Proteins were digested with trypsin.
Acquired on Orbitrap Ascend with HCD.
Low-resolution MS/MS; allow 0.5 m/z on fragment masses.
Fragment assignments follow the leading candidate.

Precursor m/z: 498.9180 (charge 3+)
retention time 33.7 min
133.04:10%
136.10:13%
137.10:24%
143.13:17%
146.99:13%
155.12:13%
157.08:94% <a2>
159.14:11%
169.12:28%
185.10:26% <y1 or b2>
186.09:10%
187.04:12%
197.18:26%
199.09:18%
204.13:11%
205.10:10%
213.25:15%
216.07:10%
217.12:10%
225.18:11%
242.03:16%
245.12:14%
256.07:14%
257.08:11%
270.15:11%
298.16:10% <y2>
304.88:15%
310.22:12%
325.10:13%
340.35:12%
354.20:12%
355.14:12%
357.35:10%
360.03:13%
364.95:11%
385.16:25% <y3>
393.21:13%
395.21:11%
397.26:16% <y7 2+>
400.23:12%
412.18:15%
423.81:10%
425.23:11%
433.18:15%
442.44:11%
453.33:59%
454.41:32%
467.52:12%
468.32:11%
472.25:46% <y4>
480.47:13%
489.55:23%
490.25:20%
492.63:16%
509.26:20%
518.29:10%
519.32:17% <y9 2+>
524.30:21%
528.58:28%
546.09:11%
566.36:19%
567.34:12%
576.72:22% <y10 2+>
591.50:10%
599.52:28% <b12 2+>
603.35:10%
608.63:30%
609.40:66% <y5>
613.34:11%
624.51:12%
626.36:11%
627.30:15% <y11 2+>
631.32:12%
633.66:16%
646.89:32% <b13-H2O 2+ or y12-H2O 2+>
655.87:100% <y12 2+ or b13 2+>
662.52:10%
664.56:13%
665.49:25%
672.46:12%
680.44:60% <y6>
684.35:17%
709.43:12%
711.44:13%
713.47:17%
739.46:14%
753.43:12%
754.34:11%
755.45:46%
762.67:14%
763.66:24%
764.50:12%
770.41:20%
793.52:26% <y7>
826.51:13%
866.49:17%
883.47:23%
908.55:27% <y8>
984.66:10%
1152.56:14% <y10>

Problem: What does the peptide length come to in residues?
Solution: Residues: 14.

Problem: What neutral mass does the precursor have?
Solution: A neutral mass of 1493.732 Da follows from (m/z − 1.00728) × 3.

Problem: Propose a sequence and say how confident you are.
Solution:
  AIGTDEDLAHSSIR[Label:13C(6)15N(4)], 99%

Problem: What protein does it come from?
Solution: Cysteine desulfurase (NFS1, Q9Y697), residues 394 to 407.

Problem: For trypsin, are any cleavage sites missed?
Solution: No missed cleavages.